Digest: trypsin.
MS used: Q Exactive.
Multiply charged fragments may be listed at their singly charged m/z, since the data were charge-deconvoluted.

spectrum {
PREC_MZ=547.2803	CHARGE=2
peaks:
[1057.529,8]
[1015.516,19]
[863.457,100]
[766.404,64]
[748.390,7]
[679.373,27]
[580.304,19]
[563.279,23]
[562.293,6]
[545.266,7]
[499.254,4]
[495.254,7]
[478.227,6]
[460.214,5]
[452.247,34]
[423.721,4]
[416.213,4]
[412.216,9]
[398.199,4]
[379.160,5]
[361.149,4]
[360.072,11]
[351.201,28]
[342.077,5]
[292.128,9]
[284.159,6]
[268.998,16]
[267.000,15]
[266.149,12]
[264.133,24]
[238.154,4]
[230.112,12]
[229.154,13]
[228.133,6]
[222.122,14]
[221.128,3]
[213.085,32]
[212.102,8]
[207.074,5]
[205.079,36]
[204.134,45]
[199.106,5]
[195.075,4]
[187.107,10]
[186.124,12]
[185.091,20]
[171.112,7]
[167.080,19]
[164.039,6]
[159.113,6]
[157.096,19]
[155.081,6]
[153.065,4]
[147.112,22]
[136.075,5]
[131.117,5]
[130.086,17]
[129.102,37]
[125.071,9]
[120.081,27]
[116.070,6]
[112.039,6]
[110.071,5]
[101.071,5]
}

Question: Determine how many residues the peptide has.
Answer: The peptide has 10 residues.

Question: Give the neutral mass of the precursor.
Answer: It is 1092.546 Da, since (m/z − 1.00728) × 2 gives that value.

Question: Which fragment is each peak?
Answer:
y1+ +K: 147.112
y2+ +G: 204.134
y3+ +F: 351.201
y4+ +T: 452.247
y5+ +Q: 580.304
y6+ +V: 679.373
y7+ +S: 766.404
y8+ +P: 863.457
y1-H2O+: 129.102
y1-NH3+: 130.086
y2-H2O+: 186.124
y2-NH3+: 187.107
y5-H2O+: 562.293
y5-NH3+: 563.279
y7-H2O+: 748.390
y8-NH3++: 423.721
b2-H2O+: 213.085
internal PS-CO: 157.096
internal PS-H2O: 167.080
internal TP-CO: 171.112
internal PS: 185.091
internal TP: 199.106
internal QT-H2O: 212.102
internal VQ: 228.133
internal QT: 230.112
internal PSV-H2O: 266.149
internal PSV: 284.159
internal PSVQ: 412.216
internal SVQT: 416.213
imm. Q: 101.071
imm. F: 120.081

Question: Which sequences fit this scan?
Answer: (+42.01)-STPSVQTFGK
Match confidence: firm

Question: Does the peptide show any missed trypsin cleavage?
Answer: Zero.

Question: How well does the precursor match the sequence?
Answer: The theoretical value, m/z 547.2798, yields a relative error of +0.8 ppm.